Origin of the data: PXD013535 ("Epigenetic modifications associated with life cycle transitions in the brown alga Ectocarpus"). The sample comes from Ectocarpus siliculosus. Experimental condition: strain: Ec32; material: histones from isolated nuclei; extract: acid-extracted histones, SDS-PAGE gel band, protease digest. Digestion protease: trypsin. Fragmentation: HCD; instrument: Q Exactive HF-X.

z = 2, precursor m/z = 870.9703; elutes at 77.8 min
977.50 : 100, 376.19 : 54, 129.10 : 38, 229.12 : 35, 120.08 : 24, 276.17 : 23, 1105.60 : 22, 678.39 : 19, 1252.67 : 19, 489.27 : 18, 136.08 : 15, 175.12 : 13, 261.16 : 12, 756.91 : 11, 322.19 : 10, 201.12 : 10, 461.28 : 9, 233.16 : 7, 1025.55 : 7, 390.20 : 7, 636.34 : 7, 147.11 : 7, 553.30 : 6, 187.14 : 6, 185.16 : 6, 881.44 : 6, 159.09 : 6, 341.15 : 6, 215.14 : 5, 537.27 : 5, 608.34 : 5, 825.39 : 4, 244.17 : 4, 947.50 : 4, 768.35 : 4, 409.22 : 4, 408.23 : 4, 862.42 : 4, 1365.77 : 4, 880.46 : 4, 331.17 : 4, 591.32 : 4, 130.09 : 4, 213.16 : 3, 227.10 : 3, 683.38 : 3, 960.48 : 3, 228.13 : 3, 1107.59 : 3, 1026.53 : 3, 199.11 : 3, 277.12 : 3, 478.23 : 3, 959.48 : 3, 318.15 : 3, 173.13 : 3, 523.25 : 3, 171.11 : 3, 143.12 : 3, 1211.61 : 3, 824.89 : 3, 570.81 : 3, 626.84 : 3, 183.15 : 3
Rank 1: VEFLFKPSDGLVSFR
How sure: 0.99
Mods: none
Elemental formula: C83H125N19O22
Precursor mass error: +0.8 ppm
Bond coverage: 9 of 14
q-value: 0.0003
Precursor neutral mass: 1739.926 Da
Residues whose order the peaks leave open: V1-E2, P7-D9, G10-V12
Marked peaks:
977.50 : 100 y(9), 376.19 : 54 b(3), 129.10 : 38 none, 229.12 : 35 b(2), 120.08 : 24 imm. F, 276.17 : 23 internal FK, 1105.60 : 22 y(10), 678.39 : 19 y(6), 1252.67 : 19 y(11), 489.27 : 18 b(4), 136.08 : 15 none, 175.12 : 13 y(1), 261.16 : 12 internal FL, 756.91 : 11 y(13)^2+, 322.19 : 10 y(2), 201.12 : 10 a(2), 461.28 : 9 a(4), 233.16 : 7 internal FL-28, 1025.55 : 7 none, 390.20 : 7 internal EFL, 636.34 : 7 b(5), 147.11 : 7 none, 553.30 : 6 y(10)^2+, 187.14 : 6 none, 185.16 : 6 internal LV-28, 881.44 : 6 none, 159.09 : 6 none, 341.15 : 6 none, 215.14 : 5 none, 537.27 : 5 internal EFLF, 608.34 : 5 a(5), 825.39 : 4 none, 244.17 : 4 none, 947.50 : 4 none, 768.35 : 4 none, 409.22 : 4 y(3), 408.23 : 4 internal FLF, 862.42 : 4 none, 1365.77 : 4 none, 880.46 : 4 none, 331.17 : 4 none, 591.32 : 4 none, 130.09 : 4 none, 213.16 : 3 internal LV, 227.10 : 3 none, 683.38 : 3 y(12)^2+, 960.48 : 3 y(9)-17, 228.13 : 3 none, 1107.59 : 3 none, 1026.53 : 3 none, 199.11 : 3 none, 277.12 : 3 internal EF, 478.23 : 3 none, 959.48 : 3 none, 318.15 : 3 none, 173.13 : 3 none, 523.25 : 3 none, 171.11 : 3 internal GL, 143.12 : 3 internal GL-28, 1211.61 : 3 none, 824.89 : 3 none, 570.81 : 3 none, 626.84 : 3 y(11)^2+, 183.15 : 3 none